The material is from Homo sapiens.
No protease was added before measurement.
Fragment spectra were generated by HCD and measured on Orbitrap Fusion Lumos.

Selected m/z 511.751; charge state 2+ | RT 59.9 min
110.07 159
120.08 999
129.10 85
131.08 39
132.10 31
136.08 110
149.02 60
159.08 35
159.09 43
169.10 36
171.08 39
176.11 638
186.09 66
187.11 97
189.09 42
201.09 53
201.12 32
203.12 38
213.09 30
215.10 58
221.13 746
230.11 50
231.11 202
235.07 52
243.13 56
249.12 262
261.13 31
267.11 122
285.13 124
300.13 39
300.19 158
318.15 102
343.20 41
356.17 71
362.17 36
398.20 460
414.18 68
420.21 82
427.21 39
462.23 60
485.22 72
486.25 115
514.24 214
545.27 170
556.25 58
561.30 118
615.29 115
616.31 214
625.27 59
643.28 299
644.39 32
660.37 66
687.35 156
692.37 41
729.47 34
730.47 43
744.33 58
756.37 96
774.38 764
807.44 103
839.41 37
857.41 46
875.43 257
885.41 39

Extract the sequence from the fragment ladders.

Precursor m/z 511.751, charge 2+, neutral mass 1021.487 Da.

The y ladder begins at 19.018 (water plus a proton) and is read from the C-terminus:
y1 132.10: +113.08 = L/I
y3 398.20: +266.10 = a gap consistent with E + H
y4 545.27: +147.07 = F
y5 616.31: +71.04 = A
y6 687.35: +71.04 = A
y7 774.38: +87.03 = S
y8 875.43: +101.05 = T
Last y ion to whole peptide (MH+): 147.06 = F

Combined: FTSAAF[266.10]L. These steps give only the mass of each gap. Each L may be isoleucine.

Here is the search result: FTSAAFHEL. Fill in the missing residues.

- HE: calculated 266.102, observed 266.10
Peptide mass: 1021.487 Da (calculated).

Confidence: 0.99
Ion assignments:
110.07	immonium H
120.08	immonium F
131.08	SA-CO internal
132.10	y1
159.08	SA internal
171.08	TS-H2O internal
189.09	TS internal
221.13	a2
230.11	SAA internal
231.11	b2-H2O
243.13	y2-H2O
249.12	b2
267.11	HE internal
285.13	FH internal
318.15	b3-H2O
356.17	AFH internal
398.20	y3
414.18	FHE internal
427.21	AAFH internal
485.22	AFHE internal
545.27	y4
616.31	y5
687.35	y6
756.37	y7-H2O
774.38	y7
857.41	y8-H2O
875.43	y8